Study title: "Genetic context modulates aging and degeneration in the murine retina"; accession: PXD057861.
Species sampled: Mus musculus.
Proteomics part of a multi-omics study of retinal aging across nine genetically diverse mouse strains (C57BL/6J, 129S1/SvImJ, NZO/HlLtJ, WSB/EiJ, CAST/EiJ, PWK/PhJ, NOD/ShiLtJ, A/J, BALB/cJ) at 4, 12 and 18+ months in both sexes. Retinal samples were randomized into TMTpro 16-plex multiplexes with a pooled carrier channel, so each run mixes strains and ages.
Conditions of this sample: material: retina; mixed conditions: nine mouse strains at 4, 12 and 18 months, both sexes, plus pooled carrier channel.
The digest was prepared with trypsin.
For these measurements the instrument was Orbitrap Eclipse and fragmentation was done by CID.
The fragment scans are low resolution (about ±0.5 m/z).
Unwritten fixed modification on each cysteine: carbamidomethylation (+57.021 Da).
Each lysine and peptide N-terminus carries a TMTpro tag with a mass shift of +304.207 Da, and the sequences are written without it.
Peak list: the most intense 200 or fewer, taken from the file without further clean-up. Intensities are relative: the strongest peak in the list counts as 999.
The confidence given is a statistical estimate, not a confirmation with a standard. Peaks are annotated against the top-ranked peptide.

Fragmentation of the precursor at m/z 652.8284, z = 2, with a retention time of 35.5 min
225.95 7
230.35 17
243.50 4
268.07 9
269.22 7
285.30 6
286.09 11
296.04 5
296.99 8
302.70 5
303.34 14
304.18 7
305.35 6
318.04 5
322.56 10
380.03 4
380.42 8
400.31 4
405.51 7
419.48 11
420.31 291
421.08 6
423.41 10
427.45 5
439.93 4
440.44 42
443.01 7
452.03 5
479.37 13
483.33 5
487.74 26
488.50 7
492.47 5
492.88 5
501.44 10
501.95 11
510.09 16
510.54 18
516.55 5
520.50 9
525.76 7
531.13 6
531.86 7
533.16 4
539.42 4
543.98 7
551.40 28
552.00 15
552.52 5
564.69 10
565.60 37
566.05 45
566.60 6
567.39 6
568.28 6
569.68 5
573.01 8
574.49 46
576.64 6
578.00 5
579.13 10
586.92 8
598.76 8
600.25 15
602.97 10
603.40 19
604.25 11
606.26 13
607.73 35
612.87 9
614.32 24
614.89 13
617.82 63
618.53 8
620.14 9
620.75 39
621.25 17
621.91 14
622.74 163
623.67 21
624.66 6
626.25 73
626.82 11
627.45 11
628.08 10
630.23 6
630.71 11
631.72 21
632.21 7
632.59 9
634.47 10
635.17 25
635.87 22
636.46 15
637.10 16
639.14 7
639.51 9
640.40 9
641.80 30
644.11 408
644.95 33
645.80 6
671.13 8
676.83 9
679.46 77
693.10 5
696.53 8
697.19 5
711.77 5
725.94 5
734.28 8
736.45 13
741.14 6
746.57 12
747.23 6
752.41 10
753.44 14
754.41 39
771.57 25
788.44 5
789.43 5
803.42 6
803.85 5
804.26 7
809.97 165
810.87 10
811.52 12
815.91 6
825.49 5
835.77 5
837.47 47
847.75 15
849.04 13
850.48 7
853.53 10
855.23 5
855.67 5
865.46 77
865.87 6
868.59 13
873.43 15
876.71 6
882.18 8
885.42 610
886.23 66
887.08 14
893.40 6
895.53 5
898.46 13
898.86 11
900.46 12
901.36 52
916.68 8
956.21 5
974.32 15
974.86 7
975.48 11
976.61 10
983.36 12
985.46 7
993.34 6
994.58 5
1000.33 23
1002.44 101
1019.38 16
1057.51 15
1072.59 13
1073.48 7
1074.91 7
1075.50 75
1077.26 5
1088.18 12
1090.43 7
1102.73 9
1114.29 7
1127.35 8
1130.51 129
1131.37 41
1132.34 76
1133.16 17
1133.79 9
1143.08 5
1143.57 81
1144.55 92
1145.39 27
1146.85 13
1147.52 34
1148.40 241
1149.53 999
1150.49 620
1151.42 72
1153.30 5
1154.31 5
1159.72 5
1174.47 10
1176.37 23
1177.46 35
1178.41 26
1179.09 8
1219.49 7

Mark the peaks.
y3 +HQR = 440.44 | y4 +W = 626.25 | y5 +Q = 754.41 | y6 +M = 885.42 | b1 +D = 420.31 | b2 +M = 551.40 | b3 +Q = 679.46 | b4 +W = 865.46 | b5 +H = 1002.44 | b6 +Q = 1130.51 | a4 = 837.47 | parent-H2O++ = 644.11 | y6 isotope = 886.23 | b6 isotope = 1131.37

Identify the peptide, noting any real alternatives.
#1 DMQWHQR (firm)